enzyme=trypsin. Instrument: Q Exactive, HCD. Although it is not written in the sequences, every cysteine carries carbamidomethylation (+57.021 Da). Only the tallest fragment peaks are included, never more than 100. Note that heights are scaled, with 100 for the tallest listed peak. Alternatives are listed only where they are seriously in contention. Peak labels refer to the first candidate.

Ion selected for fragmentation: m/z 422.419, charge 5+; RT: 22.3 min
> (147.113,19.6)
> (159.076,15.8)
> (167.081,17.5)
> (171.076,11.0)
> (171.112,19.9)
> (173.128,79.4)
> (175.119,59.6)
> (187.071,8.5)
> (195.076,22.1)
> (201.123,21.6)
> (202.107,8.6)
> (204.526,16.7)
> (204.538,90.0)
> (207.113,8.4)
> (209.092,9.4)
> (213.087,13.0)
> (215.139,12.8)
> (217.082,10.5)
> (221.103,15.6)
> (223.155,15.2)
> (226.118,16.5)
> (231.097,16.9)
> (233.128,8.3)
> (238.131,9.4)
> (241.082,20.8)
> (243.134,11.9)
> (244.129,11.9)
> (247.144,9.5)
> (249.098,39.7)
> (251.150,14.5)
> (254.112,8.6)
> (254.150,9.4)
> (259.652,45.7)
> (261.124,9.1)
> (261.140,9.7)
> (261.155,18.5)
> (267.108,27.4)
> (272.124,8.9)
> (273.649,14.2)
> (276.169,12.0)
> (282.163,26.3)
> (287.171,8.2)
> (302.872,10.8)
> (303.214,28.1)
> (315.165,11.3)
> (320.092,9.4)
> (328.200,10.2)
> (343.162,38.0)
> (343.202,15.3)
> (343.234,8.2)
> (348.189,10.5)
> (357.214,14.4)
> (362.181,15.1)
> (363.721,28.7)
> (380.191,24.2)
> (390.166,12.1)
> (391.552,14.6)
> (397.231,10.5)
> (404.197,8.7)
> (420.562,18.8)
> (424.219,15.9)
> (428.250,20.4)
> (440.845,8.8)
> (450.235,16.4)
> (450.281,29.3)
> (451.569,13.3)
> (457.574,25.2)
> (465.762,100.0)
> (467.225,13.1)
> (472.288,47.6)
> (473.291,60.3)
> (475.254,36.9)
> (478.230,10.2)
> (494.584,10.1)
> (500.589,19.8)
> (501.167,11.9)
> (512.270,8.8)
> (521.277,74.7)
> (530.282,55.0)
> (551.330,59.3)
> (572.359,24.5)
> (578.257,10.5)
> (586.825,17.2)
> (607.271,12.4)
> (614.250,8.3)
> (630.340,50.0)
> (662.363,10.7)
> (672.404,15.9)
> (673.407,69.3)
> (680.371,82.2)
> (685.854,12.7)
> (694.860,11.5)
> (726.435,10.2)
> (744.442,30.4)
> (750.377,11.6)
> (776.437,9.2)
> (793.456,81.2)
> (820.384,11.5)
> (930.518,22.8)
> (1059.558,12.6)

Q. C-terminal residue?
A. Residue: arginine (R).

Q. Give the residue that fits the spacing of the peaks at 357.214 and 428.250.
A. Measured gap 71.036 versus residue mass 71.037: a match to alanine (A).

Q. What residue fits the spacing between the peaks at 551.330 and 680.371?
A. A difference of 129.041 is observed; it matches glutamate (E), residue mass 129.043.

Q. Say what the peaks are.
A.
| m/z | ion |
|---|---|
| 175.119 | y1 |
| 303.214 | y2 |
| 450.281 | y3 |
| 551.330 | y4 |
| 276.169 | y4 2+ |
| 680.371 | y5 |
| 793.456 | y6 |
| 397.231 | y6 2+ |
| 930.518 | y7 |
| 465.762 | y7 2+ |
| 1059.558 | y8 |
| 530.282 | y8 2+ |
| 586.825 | y9 2+ |
| 391.552 | y9 3+ |
| 630.340 | y10 2+ |
| 420.562 | y10 3+ |
| 694.860 | y11 2+ |
| 357.214 | b3 |
| 428.250 | b4 |
| 662.363 | y5-H2O |
| 776.437 | y6-NH3 |
| 521.277 | y8-H2O 2+ |
| 685.854 | y11-H2O 2+ |
| 750.377 | y12-H2O 2+ |
| 315.165 | KN(deam)A internal |
| 362.181 | LEH-H2O internal |
| 380.191 | LEH internal |
| 467.225 | SLEH internal |
| 478.230 | KN(deam)AY internal |

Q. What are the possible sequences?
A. LKN(deam)AYEESLEHLETFKR
Certainty: 90%
Runners-up: none